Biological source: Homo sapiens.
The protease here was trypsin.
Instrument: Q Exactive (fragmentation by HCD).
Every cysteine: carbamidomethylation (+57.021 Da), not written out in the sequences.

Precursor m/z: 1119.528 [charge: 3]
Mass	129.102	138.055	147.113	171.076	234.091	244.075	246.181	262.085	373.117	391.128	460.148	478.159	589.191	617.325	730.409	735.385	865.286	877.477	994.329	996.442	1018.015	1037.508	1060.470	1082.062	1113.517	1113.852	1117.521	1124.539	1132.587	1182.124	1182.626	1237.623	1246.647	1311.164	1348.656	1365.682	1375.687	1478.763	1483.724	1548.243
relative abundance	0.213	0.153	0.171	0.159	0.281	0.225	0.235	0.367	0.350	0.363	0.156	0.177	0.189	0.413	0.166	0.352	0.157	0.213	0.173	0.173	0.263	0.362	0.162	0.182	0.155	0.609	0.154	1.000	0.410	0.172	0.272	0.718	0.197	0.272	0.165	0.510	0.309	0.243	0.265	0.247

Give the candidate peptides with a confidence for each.
CTESEEEEVTKGKENQLQLSCFINQEVK (confident)

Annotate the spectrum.
129.102 y1-H2O, 147.113 y1, 234.091 a2, 244.075 b2-H2O, 246.181 y2, 262.085 b2, 373.117 b3-H2O, 391.128 b3, 460.148 b4-H2O, 478.159 b4, 589.191 b5-H2O, 617.325 y5, 730.409 y6, 865.286 b7, 877.477 y7, 994.329 b8, 996.442 b17(2+), 1018.015 y17(2+), 1037.508 y8, 1060.470 b18(2+), 1082.062 y18(2+), 1113.517 precursor-H2O(3+), 1113.852 precursor-NH3(3+), 1124.539 y9, 1132.587 y19(2+), 1182.124 y20(2+), 1182.626 y20(2+)+i, 1237.623 y10, 1246.647 y21(2+), 1311.164 y22(2+), 1348.656 y11-NH3, 1365.682 y11, 1375.687 y23(2+), 1478.763 y12, 1483.724 y25(2+), 1548.243 y26(2+)

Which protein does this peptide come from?
Ubiquitin carboxyl-terminal hydrolase 14 (USP14, P54578), residues 257 to 284.